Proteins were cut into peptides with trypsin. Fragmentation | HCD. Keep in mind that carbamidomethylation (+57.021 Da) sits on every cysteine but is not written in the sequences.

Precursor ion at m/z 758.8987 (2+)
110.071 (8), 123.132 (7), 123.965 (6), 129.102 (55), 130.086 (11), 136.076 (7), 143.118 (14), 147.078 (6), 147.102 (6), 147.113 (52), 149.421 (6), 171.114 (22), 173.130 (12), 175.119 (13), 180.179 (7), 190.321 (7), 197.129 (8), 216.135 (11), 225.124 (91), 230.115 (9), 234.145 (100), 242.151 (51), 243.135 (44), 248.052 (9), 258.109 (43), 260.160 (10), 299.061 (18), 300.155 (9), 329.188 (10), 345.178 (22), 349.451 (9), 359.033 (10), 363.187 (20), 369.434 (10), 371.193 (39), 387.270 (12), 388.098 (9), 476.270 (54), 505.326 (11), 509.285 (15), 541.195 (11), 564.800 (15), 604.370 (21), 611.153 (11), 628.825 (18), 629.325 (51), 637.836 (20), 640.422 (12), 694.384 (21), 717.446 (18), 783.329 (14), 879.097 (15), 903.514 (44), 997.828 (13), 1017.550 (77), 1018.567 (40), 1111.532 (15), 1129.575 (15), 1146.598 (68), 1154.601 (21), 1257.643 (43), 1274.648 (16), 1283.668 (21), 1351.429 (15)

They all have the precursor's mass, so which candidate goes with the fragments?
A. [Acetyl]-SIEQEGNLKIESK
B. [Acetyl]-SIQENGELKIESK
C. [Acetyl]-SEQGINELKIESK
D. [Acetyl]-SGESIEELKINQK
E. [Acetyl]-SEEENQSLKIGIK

Option: B; peptide: [Acetyl]-SIQENGELKIESK.

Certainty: 99%
Peak annotations: 234.145 [y2] | 225.124 [b2-H2O] | 1017.550 [y9] | 1146.598 [y10] | 129.102 [y1-H2O] | 476.270 [y4] | 147.113 [y1] | 242.151 [int(IQ)] | 629.325 [y11-NH3^2] | 243.135 [b2] | 903.514 [y8] | 1257.643 [y11-NH3] | 258.109 [int(QE)] | 371.193 [b3] | 345.178 [y3-H2O] | 604.370 [y5] | 694.384 [y12^2] | 1154.601 [b10] | 1283.668 [b11] | 637.836 [y11^2] | 363.187 [y3] | 628.825 [y11-H2O^2] | 717.446 [y6] | 1274.648 [y11] | 1129.575 [y10-NH3] | 509.285 [y9^2] | 564.800 [y10-H2O^2] | 783.329 [b7-NH3] | 216.135 [y2-H2O] | 130.086 [y1-NH3] | 300.155 [int(GEL)] | 230.115 [int(QE-CO)]